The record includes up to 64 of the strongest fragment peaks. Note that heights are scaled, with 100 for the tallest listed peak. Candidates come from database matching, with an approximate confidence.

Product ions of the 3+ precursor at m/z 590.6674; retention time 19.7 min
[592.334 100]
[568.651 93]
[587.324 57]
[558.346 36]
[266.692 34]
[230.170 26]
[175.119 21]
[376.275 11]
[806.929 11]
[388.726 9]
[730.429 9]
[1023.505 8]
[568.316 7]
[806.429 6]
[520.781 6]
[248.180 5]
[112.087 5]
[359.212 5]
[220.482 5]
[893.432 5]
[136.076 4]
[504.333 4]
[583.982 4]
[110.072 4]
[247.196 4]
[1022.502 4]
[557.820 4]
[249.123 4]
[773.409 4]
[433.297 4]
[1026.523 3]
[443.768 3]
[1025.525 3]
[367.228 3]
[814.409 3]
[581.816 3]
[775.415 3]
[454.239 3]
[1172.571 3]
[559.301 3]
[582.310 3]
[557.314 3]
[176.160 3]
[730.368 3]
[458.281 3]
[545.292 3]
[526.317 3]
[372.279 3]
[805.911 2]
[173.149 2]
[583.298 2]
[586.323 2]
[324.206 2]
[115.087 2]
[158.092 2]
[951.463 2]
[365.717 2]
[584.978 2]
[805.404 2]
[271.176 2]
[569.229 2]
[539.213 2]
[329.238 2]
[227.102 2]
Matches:
- [TMT6plex]-ELDPAERPEAGK[TMT6plex] (firm)
Molecular formula: C71[13C]8H130N18[15N]2O25 | Mass error: +4.4 ppm | Explained intensity: 40% | Backbone bonds with an ion: 7 of 11 | Protein: Phenylalanine--tRNA ligase alpha subunit (pheS, A0ABX6NIE3) | Neutral mass: 1768.980 Da | Peptide ends: one end was not made by the enzyme | Residues whose order the peaks leave open: L2-D3, P4-E6, P8-E9
Fragment assignments: 112.087 [Imm-R-NH3] | 230.170 [tag ion] | 359.212 [b1] | 365.717 [y5++] | 376.275 [y1] | 433.297 [y2] | 443.768 [y6++] | 454.239 [internal PAER] | 504.333 [y3] | 520.781 [b7++] | 587.324 [b3] | 592.334 [y9++] | 730.429 [y5]

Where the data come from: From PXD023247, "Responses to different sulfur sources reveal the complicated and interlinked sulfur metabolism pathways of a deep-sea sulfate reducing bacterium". The sample under study is from Oceanidesulfovibrio marinus. Conditions of this sample: run type: fraction series; strain: CS1; material: cells. Proteins were subjected to digestion with trypsin. MS2 spectra: HCD, acquired on Q Exactive Plus.